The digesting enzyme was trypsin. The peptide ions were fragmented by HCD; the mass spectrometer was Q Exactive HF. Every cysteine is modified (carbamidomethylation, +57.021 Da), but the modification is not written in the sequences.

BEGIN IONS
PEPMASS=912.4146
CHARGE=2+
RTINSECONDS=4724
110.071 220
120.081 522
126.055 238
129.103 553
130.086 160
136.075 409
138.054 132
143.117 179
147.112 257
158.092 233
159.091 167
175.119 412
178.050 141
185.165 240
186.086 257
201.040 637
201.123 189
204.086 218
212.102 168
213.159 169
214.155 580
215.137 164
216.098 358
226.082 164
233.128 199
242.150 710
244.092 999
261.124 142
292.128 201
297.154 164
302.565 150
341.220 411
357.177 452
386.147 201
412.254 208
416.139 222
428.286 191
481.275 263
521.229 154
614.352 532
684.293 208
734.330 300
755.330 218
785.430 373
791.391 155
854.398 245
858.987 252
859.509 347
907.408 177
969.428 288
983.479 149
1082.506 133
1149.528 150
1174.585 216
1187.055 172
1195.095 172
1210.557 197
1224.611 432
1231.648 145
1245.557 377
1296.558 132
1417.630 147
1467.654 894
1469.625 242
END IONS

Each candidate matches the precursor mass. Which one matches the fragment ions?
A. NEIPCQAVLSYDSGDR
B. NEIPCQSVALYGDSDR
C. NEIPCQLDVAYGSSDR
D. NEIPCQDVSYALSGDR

C

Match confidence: very high
Interpreted peaks: 136.08 is immonium Y, 158.09 is y1-NH3, 175.12 is y1, 216.10 is a2, 226.08 is b2-H2O, 244.09 is b2, 292.13 is int AYG, 357.18 is b3, 386.15 is int PCQ, 521.23 is y5, 684.29 is y6, 734.33 is y13^2, 755.33 is y7, 854.40 is y8, 969.43 is y9, 1082.51 is y10, 1210.56 is y11, 1467.65 is y13